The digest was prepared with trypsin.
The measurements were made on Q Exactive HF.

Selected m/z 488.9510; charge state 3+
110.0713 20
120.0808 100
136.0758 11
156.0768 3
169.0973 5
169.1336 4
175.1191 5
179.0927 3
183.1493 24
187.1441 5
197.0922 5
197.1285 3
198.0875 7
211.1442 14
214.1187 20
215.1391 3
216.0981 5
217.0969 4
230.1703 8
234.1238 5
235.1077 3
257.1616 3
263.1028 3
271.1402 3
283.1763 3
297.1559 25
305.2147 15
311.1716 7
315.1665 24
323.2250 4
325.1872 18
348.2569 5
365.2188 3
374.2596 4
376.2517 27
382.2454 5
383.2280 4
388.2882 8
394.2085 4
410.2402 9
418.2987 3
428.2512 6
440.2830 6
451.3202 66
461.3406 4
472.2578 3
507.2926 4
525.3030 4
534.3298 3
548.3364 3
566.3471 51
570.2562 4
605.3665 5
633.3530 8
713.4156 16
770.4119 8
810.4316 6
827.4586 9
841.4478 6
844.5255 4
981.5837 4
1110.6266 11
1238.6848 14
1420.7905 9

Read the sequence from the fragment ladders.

The precursor has m/z 488.9510 and charge 3+, which gives a neutral mass of 1463.831 Da.

The y series goes from the C-terminus, and its starting value is water plus a proton (19.018):
y1 451.3202: +432.3024 = K(+304.21)
y2 566.3471: +115.0269 = D
y3 713.4156: +147.0685 = F
y4 827.4586: +114.0430 = N
Subtracting the last y ion from MH+: 637.38 = a gap that this step does not resolve

b series, N-terminal residue first, counted from a proton (1.007):
b2 214.1187: +213.1114 = a gap, perhaps G + R, or N + V
b3 315.1665: +101.0478 = T
b4 428.2512: +113.0847 = L/I
b5 525.3030: +97.0518 = P

Between the cleavages of b 525.3030 and y 827.4586, by the precursor mass: 113.08 = L/I

These steps get as far as (213.1114 Da)TLPLNFDK(tmtpro), leaving the gaps open. Leu and Ile weigh the same, so both are written L.

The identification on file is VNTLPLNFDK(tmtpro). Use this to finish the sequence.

213.1114 Da is VN, whose residues add up to 213.111.
Calculated mass 1463.831 Da; observed 1463.831 Da.

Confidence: confident
Peak labels: y1 at 451.32, y2 at 566.35, y3 at 713.42, y4 at 827.46, b2 at 214.12, b3 at 315.17, b4 at 428.25, b5 at 525.30, y2-H2O at 548.34, y4-NH3 at 810.43, b2-NH3 at 197.09, b3-H2O at 297.16, b4-H2O at 410.24, b5-H2O at 507.29, internal LP-CO at 183.15, internal TL-CO at 187.14, internal TL-H2O at 197.13, internal NT-H2O at 198.09, internal LP at 211.14, internal TL at 215.14, internal NT at 216.10, internal FD-CO at 235.11, internal FD at 263.10, internal PLN at 325.19, internal PLNF at 472.26, imm(F) at 120.08, tag ion at 305.21